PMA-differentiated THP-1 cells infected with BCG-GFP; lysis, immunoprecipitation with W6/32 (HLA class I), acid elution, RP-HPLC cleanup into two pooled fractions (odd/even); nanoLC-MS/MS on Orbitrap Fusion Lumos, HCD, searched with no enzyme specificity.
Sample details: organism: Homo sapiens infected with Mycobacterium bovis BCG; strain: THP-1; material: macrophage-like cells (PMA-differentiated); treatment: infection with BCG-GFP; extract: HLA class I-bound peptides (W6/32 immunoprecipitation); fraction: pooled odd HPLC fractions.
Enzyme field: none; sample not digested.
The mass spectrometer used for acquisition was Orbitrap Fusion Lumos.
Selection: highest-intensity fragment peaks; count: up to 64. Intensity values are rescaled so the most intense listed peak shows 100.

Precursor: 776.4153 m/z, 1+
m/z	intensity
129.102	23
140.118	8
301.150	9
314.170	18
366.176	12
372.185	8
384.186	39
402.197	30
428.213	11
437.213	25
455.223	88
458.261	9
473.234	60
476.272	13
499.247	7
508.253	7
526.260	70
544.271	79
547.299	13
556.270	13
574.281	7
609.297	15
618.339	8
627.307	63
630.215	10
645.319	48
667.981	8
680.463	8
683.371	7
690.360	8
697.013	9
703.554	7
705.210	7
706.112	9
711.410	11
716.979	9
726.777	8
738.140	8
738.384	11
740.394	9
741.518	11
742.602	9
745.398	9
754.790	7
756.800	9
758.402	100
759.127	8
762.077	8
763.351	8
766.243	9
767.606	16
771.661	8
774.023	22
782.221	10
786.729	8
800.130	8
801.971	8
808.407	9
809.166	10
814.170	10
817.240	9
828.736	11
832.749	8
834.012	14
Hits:
1. SAAATAATL, 0.99
Modified residues: none; Molecular formula: C32H57N9O13; Theoretical neutral mass: 775.4076 Da; Matched intensity: 54%; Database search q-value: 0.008; Protein match: Transcription initiation factor IIA subunit 1 (GTF2A1, P52655); Position in protein: 135-143; Residues whose order the peaks leave open: S1-A2
Matched peaks:
758.402: prec-H2O
455.223: b6-H2O
544.271: b7
526.260: b7-H2O
627.307: b8-H2O
473.234: b6
645.319: b8
384.186: b5-H2O
402.197: b5
476.272: y5
458.261: y5-H2O
301.150: b4
618.339: y7